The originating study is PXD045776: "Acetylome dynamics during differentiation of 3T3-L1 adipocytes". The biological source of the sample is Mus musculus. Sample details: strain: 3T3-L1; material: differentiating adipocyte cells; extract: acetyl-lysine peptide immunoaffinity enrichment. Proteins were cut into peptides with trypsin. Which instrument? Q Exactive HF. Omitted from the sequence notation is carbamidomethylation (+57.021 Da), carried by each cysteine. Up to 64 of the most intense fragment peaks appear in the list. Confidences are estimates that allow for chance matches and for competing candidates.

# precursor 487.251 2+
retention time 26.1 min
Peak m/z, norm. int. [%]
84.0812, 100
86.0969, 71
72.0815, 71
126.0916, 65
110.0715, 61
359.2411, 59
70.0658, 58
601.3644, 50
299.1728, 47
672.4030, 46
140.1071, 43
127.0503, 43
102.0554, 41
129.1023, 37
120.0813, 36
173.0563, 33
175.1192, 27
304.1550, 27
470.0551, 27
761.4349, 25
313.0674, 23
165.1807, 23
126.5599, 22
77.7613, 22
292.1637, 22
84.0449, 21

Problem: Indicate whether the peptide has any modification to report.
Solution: Yes. Modification(s): propionylation on K7.

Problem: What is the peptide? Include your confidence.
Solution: GDEALEK[Propionyl]R
Confidence: 90%

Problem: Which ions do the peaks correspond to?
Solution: 84.0449 = immonium E-H2O, 86.0969 = immonium L/I, 102.0554 = immonium E, 173.0563 = b2, 175.1192 = y1, 359.2411 = y2, 601.3644 = y4, 672.4030 = y5

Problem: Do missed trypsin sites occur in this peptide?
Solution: Count: 0.

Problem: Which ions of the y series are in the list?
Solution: y1, y2, y4 and y5.

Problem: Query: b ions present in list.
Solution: b2.